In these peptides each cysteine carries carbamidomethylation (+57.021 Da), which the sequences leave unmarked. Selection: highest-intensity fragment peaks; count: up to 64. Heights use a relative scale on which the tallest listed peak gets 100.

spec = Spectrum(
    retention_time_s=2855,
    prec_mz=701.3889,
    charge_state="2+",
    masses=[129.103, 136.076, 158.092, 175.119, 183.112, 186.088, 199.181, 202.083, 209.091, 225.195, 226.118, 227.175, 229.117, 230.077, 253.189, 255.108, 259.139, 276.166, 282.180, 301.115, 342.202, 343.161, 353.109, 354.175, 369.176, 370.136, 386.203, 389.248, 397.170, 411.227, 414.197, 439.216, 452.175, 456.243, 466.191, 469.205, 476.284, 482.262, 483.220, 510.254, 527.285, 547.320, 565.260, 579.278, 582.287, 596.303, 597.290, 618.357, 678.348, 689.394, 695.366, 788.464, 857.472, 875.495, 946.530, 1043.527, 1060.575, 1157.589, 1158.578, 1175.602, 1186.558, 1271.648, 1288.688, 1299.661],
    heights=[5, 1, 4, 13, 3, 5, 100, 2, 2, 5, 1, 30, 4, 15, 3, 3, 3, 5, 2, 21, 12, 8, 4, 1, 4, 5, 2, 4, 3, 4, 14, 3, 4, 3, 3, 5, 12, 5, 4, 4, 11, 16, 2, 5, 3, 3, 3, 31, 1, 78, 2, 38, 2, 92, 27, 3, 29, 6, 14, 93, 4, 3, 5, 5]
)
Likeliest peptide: IIDNASVAAASLTR
Estimated confidence: 99%
Other possibilities: nothing close
Modified residues: none
Monoisotopic mass: 1400.7623 Da
Precursor error: +0.6 ppm
Measured neutral mass: 1400.763 Da
What each peak is:
158.092 y1-NH3
175.119 y1
186.088 internal NA
199.181 a2
202.083 internal DN-CO
227.175 b2
229.117 internal ID
230.077 internal DN
259.139 y2-NH3
276.166 y2
301.115 internal DNA
342.202 b3
343.161 internal IDN
389.248 y3
414.197 internal IDNA
439.216 b4-NH3
456.243 b4
476.284 y4
510.254 b5-NH3
527.285 b5
547.320 y5
596.303 b6-H2O
597.290 b6-NH3
618.357 y6
689.394 y7
695.366 b7-H2O
788.464 y8
875.495 y9
946.530 y10
1060.575 y11
1157.589 y12-H2O
1158.578 y12-NH3
1175.602 y12
1271.648 y13-NH3
1288.688 y13

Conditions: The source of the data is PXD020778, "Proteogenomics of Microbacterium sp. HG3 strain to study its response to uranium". The sample comes from Microbacterium sp. Experimental condition: strain: HG3. Proteins were digested with trypsin. Instrument | Q Exactive HF.